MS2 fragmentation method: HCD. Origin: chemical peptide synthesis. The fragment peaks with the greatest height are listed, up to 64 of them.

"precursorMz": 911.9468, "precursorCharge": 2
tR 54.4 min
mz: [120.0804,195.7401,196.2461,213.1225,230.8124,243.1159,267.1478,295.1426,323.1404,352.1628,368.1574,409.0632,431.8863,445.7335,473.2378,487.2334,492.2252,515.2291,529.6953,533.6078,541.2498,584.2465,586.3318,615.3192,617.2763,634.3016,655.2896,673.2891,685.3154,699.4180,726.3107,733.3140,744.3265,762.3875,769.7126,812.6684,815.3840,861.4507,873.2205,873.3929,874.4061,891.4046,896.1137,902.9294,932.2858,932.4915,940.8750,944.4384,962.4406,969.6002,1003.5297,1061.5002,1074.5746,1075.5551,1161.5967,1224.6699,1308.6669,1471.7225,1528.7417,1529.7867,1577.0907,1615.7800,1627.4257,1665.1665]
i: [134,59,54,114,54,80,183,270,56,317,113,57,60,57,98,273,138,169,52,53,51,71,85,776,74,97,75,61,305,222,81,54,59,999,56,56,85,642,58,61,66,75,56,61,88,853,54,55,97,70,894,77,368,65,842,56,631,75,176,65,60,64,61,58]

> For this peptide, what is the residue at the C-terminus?
It is arginine (R).

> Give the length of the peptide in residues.
It contains 17 residues.

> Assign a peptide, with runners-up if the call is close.
FFGYFSAAAVFPANASR
Chance of being right: 0.99
Other candidates: none found

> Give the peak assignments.
120.08 -> Imm-F, 267.15 -> a2, 295.14 -> b2, 352.16 -> b3, 368.16 -> internal FGY, 487.23 -> a4, 515.23 -> b4, 615.32 -> y6, 762.39 -> y7, 861.45 -> y8, 873.39 -> b8-H2O, 891.40 -> b8, 902.93 -> prec-H2O^2, 932.49 -> y9, 944.44 -> b9-H2O, 962.44 -> b9, 1003.53 -> y10, 1061.50 -> b10, 1074.57 -> y11, 1161.60 -> y12, 1308.67 -> y13, 1471.72 -> y14, 1528.74 -> y15

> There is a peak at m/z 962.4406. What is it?
The ion b9 gives the peak at m/z 962.4406; it corresponds to the first 9 residues (FFGYFSAAA), charge 1+.

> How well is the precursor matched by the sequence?
The calculated value is m/z 911.9492, and the resulting error is -2.6 ppm.

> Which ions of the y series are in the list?
y6, y7, y8, y9, y10, y11, y12, y13, y14 and y15.